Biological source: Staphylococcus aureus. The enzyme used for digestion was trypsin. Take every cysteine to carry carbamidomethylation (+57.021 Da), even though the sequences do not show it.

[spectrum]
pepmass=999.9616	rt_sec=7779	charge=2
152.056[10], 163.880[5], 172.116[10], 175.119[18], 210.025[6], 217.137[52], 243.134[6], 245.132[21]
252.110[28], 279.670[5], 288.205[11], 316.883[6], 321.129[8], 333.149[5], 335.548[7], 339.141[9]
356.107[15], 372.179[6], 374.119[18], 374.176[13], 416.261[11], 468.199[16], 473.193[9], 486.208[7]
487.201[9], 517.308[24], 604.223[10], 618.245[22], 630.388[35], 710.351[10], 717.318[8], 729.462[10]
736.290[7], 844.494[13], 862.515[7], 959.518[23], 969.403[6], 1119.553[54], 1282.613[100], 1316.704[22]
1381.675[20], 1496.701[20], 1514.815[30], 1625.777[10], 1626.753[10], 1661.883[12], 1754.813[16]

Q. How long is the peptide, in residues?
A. 16 amino acid residues.

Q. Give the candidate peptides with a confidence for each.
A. MIEEDVYCDDVLTQIR
Confidence in the match: near certain, 99%

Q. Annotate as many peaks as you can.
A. 175.12 -> y1 +R, 288.21 -> y2 +I, 416.26 -> y3 +Q, 517.31 -> y4 +T, 630.39 -> y5 +L, 729.46 -> y6 +V, 844.49 -> y7 +D, 959.52 -> y8 +D, 1119.55 -> y9 +C, 1282.61 -> y10 +Y, 1381.68 -> y11 +V, 1496.70 -> y12 +D, 1625.78 -> y13 +E, 1754.81 -> y14 +E, 245.13 -> b2 +MI, 374.18 -> b3 +E, 618.25 -> b5 +ED, 717.32 -> b6 +V, 217.14 -> a2, 243.13 -> internal IE, 356.11 -> internal EED-H2O, 372.18 -> internal IEE, 374.12 -> internal EED, 487.20 -> internal IEED

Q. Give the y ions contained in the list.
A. y1, y2, y3, y4, y5, y6, y7, y8, y9, y10, y11, y12, y13 and y14.

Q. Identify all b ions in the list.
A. b2, b3, b5 and b6.